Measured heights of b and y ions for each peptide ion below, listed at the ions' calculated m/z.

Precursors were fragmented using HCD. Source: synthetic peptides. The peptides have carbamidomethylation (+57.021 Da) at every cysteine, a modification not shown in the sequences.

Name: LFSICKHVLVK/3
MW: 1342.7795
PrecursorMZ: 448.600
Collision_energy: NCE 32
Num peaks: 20
147.113 599 y1
246.181 400 y2
261.160 210 b2
298.200 10 y5++
348.192 40 b3
359.265 240 y3
442.263 500 y7++
443.734 10 b7++
458.334 170 y4
493.268 140 b8++
498.805 240 y8++
542.321 999 y9++
595.393 380 y5
615.855 539 y10++
621.307 10 b5
723.488 240 y6
883.518 549 y7
985.529 90 b8
996.602 60 y8
1083.634 20 y9

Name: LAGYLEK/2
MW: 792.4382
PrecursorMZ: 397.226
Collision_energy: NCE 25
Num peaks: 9
147.113 170 y1
185.128 320 b2
242.150 30 b3
276.155 210 y2
389.239 160 y3
405.213 30 b4
552.303 629 y4
609.324 999 y5
680.361 939 y6

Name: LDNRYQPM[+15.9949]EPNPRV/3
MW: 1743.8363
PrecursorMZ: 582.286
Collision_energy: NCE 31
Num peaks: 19
229.118 80 b2
291.672 90 y5++
371.240 130 y3
395.696 90 b6++
444.222 90 b7++
478.237 390 y8++
485.283 60 y4
499.262 60 b4
517.740 80 b8++
582.336 999 y5
662.326 80 b5
711.378 250 y6
758.870 130 y12++
790.384 679 b6
816.383 190 y13++
858.414 100 y7
955.467 170 y8
1034.472 40 b8
1163.515 40 b9

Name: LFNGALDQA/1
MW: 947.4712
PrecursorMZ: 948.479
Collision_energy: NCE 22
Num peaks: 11
218.114 100 y2
333.140 70 y3
375.203 90 b3
446.225 290 y4
503.261 490 b5
517.262 90 y5
574.283 240 y6
616.345 659 b6
688.326 579 y7
731.372 929 b7
859.431 999 b8

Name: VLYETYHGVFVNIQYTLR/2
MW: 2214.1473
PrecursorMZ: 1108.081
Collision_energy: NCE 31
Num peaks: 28
175.119 174 y1
213.160 174 b2
376.223 130 b3
389.251 130 y3
505.266 87 b4
552.314 130 y4
606.313 130 b5
680.373 174 y5
723.896 391 y12++
769.377 87 b6
793.457 87 y6
805.428 87 y13++
855.952 130 y14++
906.436 348 b7
907.500 348 y7
920.473 130 y15++
963.457 174 b8
964.483 174 b16++
1002.005 174 y16++
1006.568 261 y8
1062.526 217 b9
1153.636 608 y9
1209.594 87 b10
1252.705 174 y10
1308.662 43 b11
1309.726 999 y11
1446.785 478 y12
1609.849 87 y13

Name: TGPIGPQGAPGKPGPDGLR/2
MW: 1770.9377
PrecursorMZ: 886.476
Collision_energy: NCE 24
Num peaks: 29
175.119 90 y1
256.129 70 b3
345.224 769 y3
369.213 60 b4
426.235 130 b5
557.304 30 y5
614.326 40 y6
651.346 70 b7
673.862 599 y14++
702.373 929 y15++
708.367 50 b8
711.378 889 y7
779.405 649 b9
807.442 779 y17++
835.952 150 y18++
839.473 20 y8
876.457 30 b10
896.495 30 y9
933.479 40 b11
993.548 999 y10
1061.574 320 b12
1064.585 110 y11
1121.606 230 y12
1249.665 20 y13
1346.718 330 y14
1403.739 250 y15
1427.728 430 b16
1516.823 30 y16
1597.833 40 b18

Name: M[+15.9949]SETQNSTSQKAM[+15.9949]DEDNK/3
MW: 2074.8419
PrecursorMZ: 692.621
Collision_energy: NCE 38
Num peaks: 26
147.113 290 y1
235.075 749 b2
261.156 999 y2
364.117 350 b3
376.183 250 y3
465.165 100 b4
483.713 30 y8++
505.225 320 y4
547.743 20 y9++
591.259 90 y10++
593.224 60 b5
620.252 250 y5
641.783 70 y11++
685.299 100 y12++
707.266 30 b6
742.320 120 y13++
767.288 200 y6
806.349 20 y14++
838.325 370 y7
856.873 30 y15++
966.420 150 y8
1094.478 30 y9
1181.510 110 y10
1282.558 50 y11
1369.590 40 y12
1483.633 20 y13

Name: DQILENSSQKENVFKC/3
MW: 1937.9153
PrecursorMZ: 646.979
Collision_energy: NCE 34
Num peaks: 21
179.048 200 y1
244.093 999 b2
307.143 270 y2
357.177 160 b3
454.212 130 y3
470.261 20 b4
553.280 20 y4
570.279 10 y9++
613.795 30 y10++
667.323 30 y5
670.817 60 y11++
735.338 60 y12++
791.880 90 y13++
796.366 30 y6
848.422 40 y14++
887.411 20 b8
924.461 30 y7
1139.551 20 y9
1226.583 20 y10
1340.626 20 y11
1469.669 10 y12

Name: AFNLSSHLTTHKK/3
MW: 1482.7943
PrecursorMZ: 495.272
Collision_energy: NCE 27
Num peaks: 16
147.113 50 y1
219.113 150 b2
275.208 20 y2
333.156 60 b3
432.756 20 y7++
476.272 30 y8++
519.788 240 y9++
576.330 250 y10++
614.362 40 y5
620.304 20 b6
633.352 999 y11++
706.886 140 y12++
727.446 30 y6
864.505 10 y7
951.537 20 y8
1038.569 40 y9

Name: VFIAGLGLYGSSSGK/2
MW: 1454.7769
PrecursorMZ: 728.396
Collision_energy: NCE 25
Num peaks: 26
147.113 10 y1
204.134 30 y2
247.144 779 b2
291.166 40 y3
360.228 400 b3
378.198 50 y4
431.265 140 b4
465.230 50 y5
488.287 200 b5
513.267 20 y11++
522.252 230 y6
548.785 40 y12++
601.371 180 b6
605.327 230 y13++
658.392 70 b7
678.862 60 y14++
685.315 320 y7
771.476 80 b8
798.399 170 y8
855.421 999 y9
934.540 40 b9
968.505 220 y10
1025.526 889 y11
1096.563 869 y12
1209.647 410 y13
1356.716 20 y14

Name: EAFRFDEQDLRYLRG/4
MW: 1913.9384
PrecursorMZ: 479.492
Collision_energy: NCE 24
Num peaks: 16
201.087 20 b2
332.698 30 y5++
340.858 20 y8+++
348.155 10 b3
383.872 10 y9+++
389.240 799 y6++
446.754 519 y7++
471.237 40 y11+++
508.288 30 y4
510.783 829 y8++
523.271 719 y12+++
572.294 709 y13+++
575.304 999 y9++
595.973 160 y14+++
632.818 430 y10++
706.352 280 y11++